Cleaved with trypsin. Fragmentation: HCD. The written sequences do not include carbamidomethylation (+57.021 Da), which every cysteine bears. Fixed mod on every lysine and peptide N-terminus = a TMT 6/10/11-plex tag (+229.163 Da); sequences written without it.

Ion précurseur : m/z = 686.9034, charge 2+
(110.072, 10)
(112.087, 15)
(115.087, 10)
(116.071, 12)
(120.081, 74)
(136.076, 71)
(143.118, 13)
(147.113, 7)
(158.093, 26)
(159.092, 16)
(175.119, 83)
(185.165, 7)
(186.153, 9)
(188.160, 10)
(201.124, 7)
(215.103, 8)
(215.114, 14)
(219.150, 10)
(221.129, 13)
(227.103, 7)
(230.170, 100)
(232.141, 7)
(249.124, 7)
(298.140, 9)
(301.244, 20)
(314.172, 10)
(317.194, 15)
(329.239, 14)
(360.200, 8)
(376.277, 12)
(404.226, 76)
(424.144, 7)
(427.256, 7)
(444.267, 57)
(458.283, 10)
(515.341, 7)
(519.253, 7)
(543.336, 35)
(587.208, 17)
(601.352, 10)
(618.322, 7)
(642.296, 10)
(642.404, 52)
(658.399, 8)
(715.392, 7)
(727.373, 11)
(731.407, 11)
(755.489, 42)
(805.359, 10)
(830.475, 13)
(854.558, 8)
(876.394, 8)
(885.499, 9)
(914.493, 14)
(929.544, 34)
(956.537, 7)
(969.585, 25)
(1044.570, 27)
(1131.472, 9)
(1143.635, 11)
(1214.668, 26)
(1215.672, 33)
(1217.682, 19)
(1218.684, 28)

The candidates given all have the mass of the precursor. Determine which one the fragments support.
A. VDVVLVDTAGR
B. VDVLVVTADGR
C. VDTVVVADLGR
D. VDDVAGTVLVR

Answer: A, VDVVLVDTAGR. Tally of matched b and y ions: 16 for A, 12 for B, 6 for C and 5 for D.

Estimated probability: 0.99
Identified fragments:
112.09  immonium R-NH3
158.09  y1-NH3
175.12  y1
215.10  int. DV
215.11  y2-NH3
230.17  intact tag
232.14  y2
301.24  a1
314.17  int. DVV
329.24  b1
404.23  y4
427.26  int. DVVL
444.27  b2
515.34  a3
519.25  y5
543.34  b3
618.32  y6
642.40  b4
731.41  y7
755.49  b5
830.48  y8
854.56  b6
929.54  y9
969.59  b7
1044.57  y10